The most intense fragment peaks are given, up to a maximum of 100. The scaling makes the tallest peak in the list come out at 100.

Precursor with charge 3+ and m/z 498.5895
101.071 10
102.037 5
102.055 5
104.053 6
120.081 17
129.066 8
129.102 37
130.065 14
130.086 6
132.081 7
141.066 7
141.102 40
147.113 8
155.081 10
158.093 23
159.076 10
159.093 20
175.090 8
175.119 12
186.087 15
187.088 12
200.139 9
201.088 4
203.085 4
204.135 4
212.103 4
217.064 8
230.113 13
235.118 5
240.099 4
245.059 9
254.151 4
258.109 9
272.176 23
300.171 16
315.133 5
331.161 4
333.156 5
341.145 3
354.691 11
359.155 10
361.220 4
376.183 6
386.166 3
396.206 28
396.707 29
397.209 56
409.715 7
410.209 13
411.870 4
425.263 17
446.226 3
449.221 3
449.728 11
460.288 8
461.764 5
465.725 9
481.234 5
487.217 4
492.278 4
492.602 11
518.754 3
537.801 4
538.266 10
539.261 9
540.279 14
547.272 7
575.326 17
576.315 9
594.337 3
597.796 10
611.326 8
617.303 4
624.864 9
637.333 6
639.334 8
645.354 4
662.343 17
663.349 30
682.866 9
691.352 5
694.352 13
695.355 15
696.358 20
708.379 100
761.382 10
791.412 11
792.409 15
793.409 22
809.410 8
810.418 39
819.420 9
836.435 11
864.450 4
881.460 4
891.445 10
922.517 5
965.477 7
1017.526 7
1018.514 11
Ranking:
1) LWTGAEQPADHLR (confidence 99%)
Formula: C66H100N20O20
Calculated mass: 1492.7423 Da
Explained intensity: 34%
Cleavages seen: 10 of 12
Protein: Pre-heme d1 synthase (Amuc_0791, B2UQ90)
Residues the ladder does not order: L1-W2, H11-L12
Interpreted peaks: 101.07 [immonium Q]; 102.06 [immonium E]; 158.09 [y1-NH3]; 159.09 [immonium W]; 175.12 [y1]; 212.10 [int TGA-H2O]; 230.11 [int TGA]; 240.10 [int GAE-H2O]; 258.11 [int GAE]; 272.18 [a2]; 300.17 [b2]; 354.69 [y6^2+]; 359.16 [int TGAE]; 386.17 [int GAEQ]; 409.72 [y7-H2O^2+]; 410.21 [y7-NH3^2+]; 425.26 [y3]; 518.75 [y9^2+]; 538.27 [y10-H2O^2+]; 540.28 [y4]; 547.27 [y10^2+]; 597.80 [y11^2+]; 611.33 [y5]; 691.35 [y6-NH3]; 708.38 [y6]; 819.42 [y7-NH3]; 836.44 [y7]; 965.48 [y8]; 1018.51 [y9-H2O]

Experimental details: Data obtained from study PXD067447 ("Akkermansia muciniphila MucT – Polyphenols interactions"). The sample originates from Akkermansia muciniphila ATCC BAA-835. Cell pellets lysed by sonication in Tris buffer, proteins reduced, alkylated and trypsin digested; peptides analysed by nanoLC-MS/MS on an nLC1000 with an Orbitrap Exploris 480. Conditions of this sample: strain: MucT (ATCC BAA-835); material: cells; medium: basal medium; treatment: vehicle control; time: 12 h. The peptides result from digestion with trypsin. Instrument: Orbitrap Exploris 480 (fragmentation by HCD).